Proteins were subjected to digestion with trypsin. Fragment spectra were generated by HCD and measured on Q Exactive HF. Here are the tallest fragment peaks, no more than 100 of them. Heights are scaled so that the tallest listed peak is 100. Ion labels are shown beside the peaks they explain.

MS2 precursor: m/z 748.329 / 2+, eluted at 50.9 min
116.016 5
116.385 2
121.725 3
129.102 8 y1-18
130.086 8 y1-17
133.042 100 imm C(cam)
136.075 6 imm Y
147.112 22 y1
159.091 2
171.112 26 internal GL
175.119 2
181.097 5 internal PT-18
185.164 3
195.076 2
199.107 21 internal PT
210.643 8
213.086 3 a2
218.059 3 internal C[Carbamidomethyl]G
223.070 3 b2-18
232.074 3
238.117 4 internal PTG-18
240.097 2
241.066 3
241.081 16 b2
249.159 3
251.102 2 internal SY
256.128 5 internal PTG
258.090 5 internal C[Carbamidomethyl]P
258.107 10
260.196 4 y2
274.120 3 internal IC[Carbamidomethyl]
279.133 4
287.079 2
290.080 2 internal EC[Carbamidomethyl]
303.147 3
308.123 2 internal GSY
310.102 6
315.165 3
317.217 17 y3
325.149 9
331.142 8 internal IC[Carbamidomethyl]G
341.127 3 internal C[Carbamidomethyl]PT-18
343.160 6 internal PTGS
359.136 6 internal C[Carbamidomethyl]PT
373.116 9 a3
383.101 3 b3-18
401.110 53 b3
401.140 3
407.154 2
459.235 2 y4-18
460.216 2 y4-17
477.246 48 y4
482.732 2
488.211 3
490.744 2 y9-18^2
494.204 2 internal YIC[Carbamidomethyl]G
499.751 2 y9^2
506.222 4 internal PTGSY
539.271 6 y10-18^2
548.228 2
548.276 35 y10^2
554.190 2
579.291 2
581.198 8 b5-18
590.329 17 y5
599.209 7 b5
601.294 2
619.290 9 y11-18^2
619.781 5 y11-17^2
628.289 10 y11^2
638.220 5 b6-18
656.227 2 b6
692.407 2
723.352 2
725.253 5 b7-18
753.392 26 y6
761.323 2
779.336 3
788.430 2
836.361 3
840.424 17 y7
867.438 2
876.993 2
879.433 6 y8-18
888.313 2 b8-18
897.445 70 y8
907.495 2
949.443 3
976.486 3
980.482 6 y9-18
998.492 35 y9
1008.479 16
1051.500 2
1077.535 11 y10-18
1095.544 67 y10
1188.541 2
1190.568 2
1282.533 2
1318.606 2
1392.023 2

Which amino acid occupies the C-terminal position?
K, that is, lysine.

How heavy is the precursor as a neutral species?
A neutral mass of 1494.643 Da follows from (m/z − 1.00728) × 2.

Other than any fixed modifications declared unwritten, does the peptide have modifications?
Yes; cyclisation to pyroglutamate on the N-terminus, carbamidomethylation on C3 and carbamidomethylation on C10.

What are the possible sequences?
[Gln->pyro-Glu]-QEC[Carbamidomethyl]PTGSYIC[Carbamidomethyl]GLK
Match probability: 0.99
Runners-up: none in contention

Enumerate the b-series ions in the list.
b2, b3, b5 and b6.